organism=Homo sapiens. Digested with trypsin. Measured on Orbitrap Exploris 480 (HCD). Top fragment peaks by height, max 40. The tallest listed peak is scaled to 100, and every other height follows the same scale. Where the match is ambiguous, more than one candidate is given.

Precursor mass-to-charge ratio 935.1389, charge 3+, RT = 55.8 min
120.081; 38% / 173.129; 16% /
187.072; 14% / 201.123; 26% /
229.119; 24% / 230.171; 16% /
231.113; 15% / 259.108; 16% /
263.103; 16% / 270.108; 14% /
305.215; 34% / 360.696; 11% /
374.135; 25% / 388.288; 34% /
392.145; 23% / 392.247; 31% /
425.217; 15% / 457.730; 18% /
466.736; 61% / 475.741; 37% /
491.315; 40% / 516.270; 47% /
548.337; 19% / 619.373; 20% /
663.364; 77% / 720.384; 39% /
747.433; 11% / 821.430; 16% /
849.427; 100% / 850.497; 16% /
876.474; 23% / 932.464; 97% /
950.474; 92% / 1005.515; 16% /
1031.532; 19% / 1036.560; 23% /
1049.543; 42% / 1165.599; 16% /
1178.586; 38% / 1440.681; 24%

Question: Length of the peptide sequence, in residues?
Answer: A total of 22 residues.

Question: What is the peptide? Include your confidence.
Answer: (tmtpro)-SVGDGETVEFDVVEGEK(tmtpro)GAEAA (confidence 99%)

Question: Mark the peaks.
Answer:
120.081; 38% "imm(F)" / 173.129; 16% "int. TV-CO" /
187.072; 14% "int. GE" / 201.123; 26% "int. TV" /
229.119; 24% "int. VE" / 230.171; 16% "n/a" /
231.113; 15% "n/a" / 259.108; 16% "n/a" /
263.103; 16% "int. FD" / 270.108; 14% "n/a" /
305.215; 34% "tag ion" / 360.696; 11% "n/a" /
374.135; 25% "int. EFD-H2O" / 388.288; 34% "n/a" /
392.145; 23% "int. EFD" / 392.247; 31% "b1" /
425.217; 15% "n/a" / 457.730; 18% "n/a" /
466.736; 61% "n/a" / 475.741; 37% "n/a" /
491.315; 40% "b2" / 516.270; 47% "n/a" /
548.337; 19% "b3" / 619.373; 20% "int. GEK(tmtpro)" /
663.364; 77% "b4" / 720.384; 39% "b5" /
747.433; 11% "n/a" / 821.430; 16% "a6" /
849.427; 100% "b6" / 850.497; 16% "y6" /
876.474; 23% "n/a" / 932.464; 97% "b7-H2O" /
950.474; 92% "b7" / 1005.515; 16% "n/a" /
1031.532; 19% "b8-H2O" / 1036.560; 23% "y8" /
1049.543; 42% "b8" / 1165.599; 16% "y9" /
1178.586; 38% "b9" / 1440.681; 24% "b11"

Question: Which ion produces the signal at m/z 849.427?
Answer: The peak at m/z 849.427 is b6: the first 6 residues (SVGDGE), charge 1+.

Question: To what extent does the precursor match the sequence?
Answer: Theoretical m/z = 935.1425, thus error = -3.8 ppm.

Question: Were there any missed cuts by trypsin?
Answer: missed=1; after K17.

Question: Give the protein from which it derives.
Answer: Y-box-binding protein 1 (YBX1, P67809), residues 102 to 123 (other genes whose proteins hold it: 1).